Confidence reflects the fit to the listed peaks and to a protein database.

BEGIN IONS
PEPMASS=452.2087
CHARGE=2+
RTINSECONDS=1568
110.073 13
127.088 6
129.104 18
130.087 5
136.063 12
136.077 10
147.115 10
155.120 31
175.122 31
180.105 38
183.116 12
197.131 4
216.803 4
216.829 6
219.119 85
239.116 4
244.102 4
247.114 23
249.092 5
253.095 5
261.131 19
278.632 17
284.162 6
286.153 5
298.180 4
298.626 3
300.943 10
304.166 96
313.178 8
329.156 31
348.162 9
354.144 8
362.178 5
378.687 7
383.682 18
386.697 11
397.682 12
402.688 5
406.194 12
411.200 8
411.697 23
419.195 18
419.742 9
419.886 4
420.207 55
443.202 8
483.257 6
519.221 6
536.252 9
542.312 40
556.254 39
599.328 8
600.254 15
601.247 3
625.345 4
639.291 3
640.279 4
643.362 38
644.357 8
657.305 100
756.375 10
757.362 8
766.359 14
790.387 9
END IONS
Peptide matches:
#1 M[+15.9949]VTHDER, 99%
Mass error: +12.4 ppm; Backbone bonds with an ion: 6 of 6; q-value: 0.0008; Peptide ends: one end was not made by the enzyme
Marked peaks: 175.12 [y1], 304.17 [y2], 419.20 [y3], 556.25 [y4], 278.63 [y4++], 657.31 [y5], 329.16 [y5++], 756.38 [y6], 378.69 [y6++], 247.11 [b2], 348.16 [b3], 600.25 [b5], 286.15 [y2-H2O], 639.29 [y5-H2O], 640.28 [y5-NH3], 183.12 [b2-CH4SO], 284.16 [b3-CH4SO], 536.25 [b5-CH4SO], 219.12 [a2], 420.21 [p-CH4SO++], 443.20 [p-H2O++], 239.12 [int TH], 253.10 [int HD], 354.14 [int THD], 110.07 [Imm-H]

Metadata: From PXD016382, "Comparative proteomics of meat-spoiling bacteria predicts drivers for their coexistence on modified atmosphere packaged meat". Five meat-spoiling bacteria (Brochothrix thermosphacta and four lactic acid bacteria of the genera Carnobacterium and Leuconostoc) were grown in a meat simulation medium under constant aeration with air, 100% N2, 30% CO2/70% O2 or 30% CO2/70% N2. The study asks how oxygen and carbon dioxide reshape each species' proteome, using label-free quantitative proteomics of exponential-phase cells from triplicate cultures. Conditions of this sample: material: bacterial cells; medium: meat simulation medium; time: exponential growth phase. Peptides were produced with trypsin as the protease. Instrument used: Q Exactive HF-X. Fragmentation used: HCD.